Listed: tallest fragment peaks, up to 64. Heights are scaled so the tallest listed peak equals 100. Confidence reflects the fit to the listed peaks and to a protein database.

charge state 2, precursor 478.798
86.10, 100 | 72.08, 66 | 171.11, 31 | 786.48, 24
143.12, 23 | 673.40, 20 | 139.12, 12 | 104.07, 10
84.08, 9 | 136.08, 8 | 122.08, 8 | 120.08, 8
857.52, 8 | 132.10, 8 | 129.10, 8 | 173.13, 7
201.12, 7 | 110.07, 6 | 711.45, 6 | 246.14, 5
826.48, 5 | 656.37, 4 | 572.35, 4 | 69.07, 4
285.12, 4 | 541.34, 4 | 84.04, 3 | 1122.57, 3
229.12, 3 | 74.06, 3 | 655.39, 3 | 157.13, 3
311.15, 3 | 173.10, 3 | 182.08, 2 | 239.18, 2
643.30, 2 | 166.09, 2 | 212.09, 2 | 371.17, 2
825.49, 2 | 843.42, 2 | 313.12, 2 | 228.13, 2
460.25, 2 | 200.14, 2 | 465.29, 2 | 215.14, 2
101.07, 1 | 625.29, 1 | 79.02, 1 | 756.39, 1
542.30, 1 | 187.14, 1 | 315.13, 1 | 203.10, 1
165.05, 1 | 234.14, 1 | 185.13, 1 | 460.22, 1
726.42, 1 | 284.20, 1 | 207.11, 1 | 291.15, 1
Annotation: 132.10 -> y1 | 246.14 -> y2 | 572.35 -> y5 | 673.40 -> y6 | 786.48 -> y7 | 857.52 -> y8 | 171.11 -> b2 | 284.20 -> b3 | 541.34 -> b5 | 711.45 -> b7 | 825.49 -> b8 | 228.13 -> y2-H2O | 229.12 -> y2-NH3 | 655.39 -> y6-H2O | 656.37 -> y6-NH3 | 143.12 -> a2 | 157.13 -> int AI-CO | 185.13 -> int AI | 187.14 -> int IT-CO | 215.14 -> int IT | 72.08 -> imm(V) | 74.06 -> imm(T) | 86.10 -> imm(L/I)
Likeliest peptide: VAITRVANL
Posterior probability: 0.99
Mods: none
Monoisotopic mass: 955.5815 Da
Share of listed intensity explained: 69%
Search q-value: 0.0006
From protein: Ragulator complex protein LAMTOR2 (LAMTOR2, Q9Y2Q5)
Protein positions: 81-89
Neutral mass: 955.581 Da
Order taken from the database: V6-A7

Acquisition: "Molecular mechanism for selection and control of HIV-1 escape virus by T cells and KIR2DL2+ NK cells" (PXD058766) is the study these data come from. The study's record names Homo sapiens and Human immunodeficiency virus 1. Experimental condition: strain: CD4.221-C*12:02; material: B lymphoblastoid cells; treatment: HIV-1 NL4-3 PolV472A infection; genotype: virus Pol V472A mutant; time: 3 days post infection; extract: HLA class I peptides (W6/32 immunoprecipitation); fraction: odd fraction pool. Sample preparation did not include digestion with a protease. Instrument | Q Exactive HF.